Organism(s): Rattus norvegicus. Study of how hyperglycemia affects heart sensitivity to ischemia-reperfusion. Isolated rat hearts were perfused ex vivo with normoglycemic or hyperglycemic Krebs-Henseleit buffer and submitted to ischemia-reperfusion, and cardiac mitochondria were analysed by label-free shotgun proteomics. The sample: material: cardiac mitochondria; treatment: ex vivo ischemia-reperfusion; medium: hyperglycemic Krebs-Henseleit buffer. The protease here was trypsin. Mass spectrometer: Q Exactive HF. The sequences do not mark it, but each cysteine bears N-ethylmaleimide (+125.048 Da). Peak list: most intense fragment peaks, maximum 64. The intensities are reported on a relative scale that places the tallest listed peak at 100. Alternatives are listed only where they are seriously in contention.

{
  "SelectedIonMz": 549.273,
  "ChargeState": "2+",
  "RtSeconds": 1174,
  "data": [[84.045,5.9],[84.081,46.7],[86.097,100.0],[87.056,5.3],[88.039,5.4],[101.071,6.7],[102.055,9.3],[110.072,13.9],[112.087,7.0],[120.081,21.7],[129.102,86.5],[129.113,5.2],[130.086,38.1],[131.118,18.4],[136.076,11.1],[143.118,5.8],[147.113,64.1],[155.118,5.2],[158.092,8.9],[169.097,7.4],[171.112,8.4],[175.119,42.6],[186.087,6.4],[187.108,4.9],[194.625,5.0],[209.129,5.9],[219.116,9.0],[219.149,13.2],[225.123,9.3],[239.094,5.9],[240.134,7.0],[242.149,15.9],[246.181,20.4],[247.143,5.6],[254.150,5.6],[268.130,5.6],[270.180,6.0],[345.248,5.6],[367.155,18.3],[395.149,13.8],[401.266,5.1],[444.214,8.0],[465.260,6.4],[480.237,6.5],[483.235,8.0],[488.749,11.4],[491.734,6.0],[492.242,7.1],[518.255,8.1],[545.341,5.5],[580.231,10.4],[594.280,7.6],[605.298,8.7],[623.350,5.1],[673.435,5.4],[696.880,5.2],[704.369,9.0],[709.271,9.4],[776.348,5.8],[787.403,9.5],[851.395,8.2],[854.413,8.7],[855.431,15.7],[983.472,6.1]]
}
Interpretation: FVM[+15.9949]VQSGASR, 0.90
Molecular formula: C46H76N14O15S
Calculated monoisotopic mass: 1096.5335 Da
Backbone bonds with an ion: 4 of 9
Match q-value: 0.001
Source protein: Obscurin, cytoskeletal calmodulin and titin-interacting RhoGEF (Obscn, A0A0G2JUP3)
Species: Rattus norvegicus
Observed mass: 1096.531 Da
Peak identities:
immonium Q-17: 84.045
immonium Q: 101.071
immonium R-17: 112.087
immonium F: 120.081
immonium R: 129.113
y1-17: 158.092
y1: 175.119
a2: 219.149
b2: 247.143
y6: 605.298
y7: 704.369
y8-64: 787.403
y8: 851.395